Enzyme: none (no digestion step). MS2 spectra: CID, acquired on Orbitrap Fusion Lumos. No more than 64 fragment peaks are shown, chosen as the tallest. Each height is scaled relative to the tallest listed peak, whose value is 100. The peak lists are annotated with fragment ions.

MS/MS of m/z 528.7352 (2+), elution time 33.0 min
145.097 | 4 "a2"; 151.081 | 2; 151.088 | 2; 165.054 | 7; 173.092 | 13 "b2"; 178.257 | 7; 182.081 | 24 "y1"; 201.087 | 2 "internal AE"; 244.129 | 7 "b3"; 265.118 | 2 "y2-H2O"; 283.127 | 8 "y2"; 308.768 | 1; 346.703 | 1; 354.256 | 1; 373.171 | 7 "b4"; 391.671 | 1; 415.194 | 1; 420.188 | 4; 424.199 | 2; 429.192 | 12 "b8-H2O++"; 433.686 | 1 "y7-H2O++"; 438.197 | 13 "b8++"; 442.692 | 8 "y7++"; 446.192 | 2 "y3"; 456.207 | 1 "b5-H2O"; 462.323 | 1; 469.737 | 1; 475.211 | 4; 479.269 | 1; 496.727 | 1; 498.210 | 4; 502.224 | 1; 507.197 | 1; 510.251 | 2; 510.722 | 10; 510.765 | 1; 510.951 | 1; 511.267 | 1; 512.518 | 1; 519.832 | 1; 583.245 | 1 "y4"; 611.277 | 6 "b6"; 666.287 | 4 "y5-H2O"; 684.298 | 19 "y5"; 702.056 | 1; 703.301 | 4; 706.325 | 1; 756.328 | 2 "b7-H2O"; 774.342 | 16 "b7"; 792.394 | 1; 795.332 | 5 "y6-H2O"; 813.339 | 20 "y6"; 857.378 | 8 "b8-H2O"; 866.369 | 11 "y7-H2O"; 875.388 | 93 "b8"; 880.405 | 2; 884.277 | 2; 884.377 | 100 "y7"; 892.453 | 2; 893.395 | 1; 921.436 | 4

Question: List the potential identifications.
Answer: {"TAAETHYTY": "99%"}

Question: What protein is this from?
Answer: Upstream stimulatory factor 1 (USF1, P22415), residues 110 to 118.

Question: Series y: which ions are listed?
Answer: y1, y2, y3, y4, y5, y6 and y7.